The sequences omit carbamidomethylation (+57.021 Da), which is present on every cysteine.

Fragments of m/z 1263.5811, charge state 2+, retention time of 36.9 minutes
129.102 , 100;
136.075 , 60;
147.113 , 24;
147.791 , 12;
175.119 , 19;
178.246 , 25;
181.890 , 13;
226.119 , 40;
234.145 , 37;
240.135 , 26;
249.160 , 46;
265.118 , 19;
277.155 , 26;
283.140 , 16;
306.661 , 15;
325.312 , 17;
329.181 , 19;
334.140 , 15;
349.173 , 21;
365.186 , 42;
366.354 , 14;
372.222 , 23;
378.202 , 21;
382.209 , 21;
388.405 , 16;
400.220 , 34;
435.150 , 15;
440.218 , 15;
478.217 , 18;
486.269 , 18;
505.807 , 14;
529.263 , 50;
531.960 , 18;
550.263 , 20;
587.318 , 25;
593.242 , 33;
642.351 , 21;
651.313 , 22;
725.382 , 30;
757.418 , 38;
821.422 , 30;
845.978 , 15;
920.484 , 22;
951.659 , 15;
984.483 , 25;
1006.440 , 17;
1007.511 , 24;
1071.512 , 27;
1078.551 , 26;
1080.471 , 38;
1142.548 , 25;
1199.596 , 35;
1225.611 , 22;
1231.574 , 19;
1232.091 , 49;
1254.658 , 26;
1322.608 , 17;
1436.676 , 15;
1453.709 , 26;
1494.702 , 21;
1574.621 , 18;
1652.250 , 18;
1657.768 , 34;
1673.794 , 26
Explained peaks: y1 +K 147.113 | y3 +M(+15.99)A 365.186 | y5 +NA 550.263 | y6 +T 651.313 | y8 +GL 821.422 | y9 +Y 984.483 | y10 +S 1071.512 | y11 +A 1142.548 | b3 +AEK 329.181 | b4 +A 400.220 | b5 +E 529.263 | b6 +L 642.351 | y1-H2O 129.102 | y5-CH4SO 486.269 | y6-CH4SO 587.318 | y8-CH4SO 757.418 | y9-CH4SO 920.484 | y10-CH4SO 1007.511 | y11-CH4SO 1078.551 | y14-CH4SO 1453.709 | y16-CH4SO 1673.794 | b4-H2O 382.209 | b7-CH4SO 725.382 | a4 372.222 | imm. Y 136.075
Hits: {"AEKAELM(+15.99)GYNNFASYGLTNAM(+15.99)AK": 0.99}
Elemental formula: C109H168N28O37S2 | Precursor mass error: -3.6 ppm | Residues the ladder does not order: A1-K3, M7-F12, G16-L17, N19-A20, M21-A22

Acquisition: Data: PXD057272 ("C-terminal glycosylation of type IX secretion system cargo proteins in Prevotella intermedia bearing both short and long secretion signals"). Origin (species): Prevotella intermedia ATCC 25611 = DSM 20706. Conditions of this sample: strain: ATCC 25611; medium: brain-heart infusion and tryptic soy broth with hemin, vitamin K and cysteine; time: 24 h growth. Proteolysis was carried out with trypsin. Measured on Orbitrap Fusion Lumos.